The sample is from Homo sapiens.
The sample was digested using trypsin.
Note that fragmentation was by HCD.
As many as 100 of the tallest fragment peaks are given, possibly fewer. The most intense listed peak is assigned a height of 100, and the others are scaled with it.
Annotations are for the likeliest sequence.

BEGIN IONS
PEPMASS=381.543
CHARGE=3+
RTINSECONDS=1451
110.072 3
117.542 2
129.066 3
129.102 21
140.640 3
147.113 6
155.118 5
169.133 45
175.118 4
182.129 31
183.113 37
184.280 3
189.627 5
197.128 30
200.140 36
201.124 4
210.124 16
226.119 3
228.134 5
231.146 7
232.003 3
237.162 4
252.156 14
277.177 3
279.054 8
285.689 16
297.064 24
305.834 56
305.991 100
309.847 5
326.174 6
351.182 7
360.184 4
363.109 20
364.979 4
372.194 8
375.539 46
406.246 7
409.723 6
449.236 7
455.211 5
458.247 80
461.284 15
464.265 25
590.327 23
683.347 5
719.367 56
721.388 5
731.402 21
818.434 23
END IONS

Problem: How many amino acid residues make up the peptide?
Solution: The peptide has 10 residues.

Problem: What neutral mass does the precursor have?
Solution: 1141.607 Da [(m/z − 1.00728) × 3].

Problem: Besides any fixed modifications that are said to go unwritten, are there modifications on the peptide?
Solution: No, there is none to report.

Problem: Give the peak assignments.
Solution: 147.11 [y1 +K]; 461.28 [y4 +ARS]; 231.15 [y4^2]; 590.33 [y5 +E]; 719.37 [y6 +E]; 360.18 [y6^2]; 818.43 [y7 +V]; 409.72 [y7^2]; 458.25 [y8^2 +P]; 305.83 [y8^3]; 228.13 [b2 +QV]; 129.10 [y1-H2O]; 351.18 [y6-H2O^2]; 449.24 [y8-H2O^2]; 210.12 [b2-H2O]; 406.25 [b4-H2O]; 200.14 [a2]; 375.54 [precursor-H2O^3]; 455.21 [PVEE internal]

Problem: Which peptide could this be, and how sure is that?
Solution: QVPVEEARSK
Reliability: secure
Also possible: -